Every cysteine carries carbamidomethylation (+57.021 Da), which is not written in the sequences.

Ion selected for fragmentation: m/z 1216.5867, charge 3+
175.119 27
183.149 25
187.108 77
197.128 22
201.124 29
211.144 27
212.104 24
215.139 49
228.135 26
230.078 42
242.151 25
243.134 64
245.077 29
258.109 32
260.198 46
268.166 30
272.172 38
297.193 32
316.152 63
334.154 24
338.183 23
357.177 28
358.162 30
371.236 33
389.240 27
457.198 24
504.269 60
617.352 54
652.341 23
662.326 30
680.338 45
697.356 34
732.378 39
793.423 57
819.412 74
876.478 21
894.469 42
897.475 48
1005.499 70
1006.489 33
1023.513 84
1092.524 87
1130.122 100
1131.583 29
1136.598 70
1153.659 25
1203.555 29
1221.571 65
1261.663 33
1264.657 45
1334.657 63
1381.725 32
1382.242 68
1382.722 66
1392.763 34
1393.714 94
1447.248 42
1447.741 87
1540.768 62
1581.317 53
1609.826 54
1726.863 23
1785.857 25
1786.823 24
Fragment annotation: 187.11 int. VS; 215.14 a2; 228.14 int. NL; 230.08 int. ND; 242.15 int. LQ; 243.13 b2; 245.08 int. DE; 258.11 int. QE; 260.20 y2; 316.15 int. SDL; 334.15 int. FW; 338.18 int. SHL; 357.18 b3; 358.16 int. LDE; 389.24 y3; 504.27 y4; 617.35 y5; 652.34 a6; 662.33 b6-H2O; 680.34 b6; 697.36 b12²⁺; 732.38 y6; 793.42 b7; 819.41 y7; 894.47 b8; 1005.50 y8; 1006.49 b9-NH3; 1023.51 b9; 1092.52 y9; 1136.60 b10; 1203.56 y10-H2O; 1221.57 y10; 1264.66 b11; 1334.66 y11; 1393.71 b12; 1447.74 y12; 1540.77 b13; 1726.86 b14
Leading candidate: IENVSHLTELQEFWMNDNLLESWSDLDELK
Match probability: 99%
Calculated monoisotopic mass: 3646.7137 Da; Precursor mass error: +6.7 ppm; Matched intensity: 66%; Bonds covered: 22 of 29; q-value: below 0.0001; Protein match: Protein phosphatase 1 regulatory subunit 7 (PPP1R7, A0ABI7XGP7); Species: Felis catus; Order not shown by the fragments: I1-E2, V4-H6, M15-N18, L29-K30

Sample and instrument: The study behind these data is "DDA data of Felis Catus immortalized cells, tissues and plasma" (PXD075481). The biological material was derived from Felis catus. Experimental condition: material: brain tissue; health: healthy. enzyme=trypsin. Fragmentation by HCD; spectra measured on Q Exactive HF.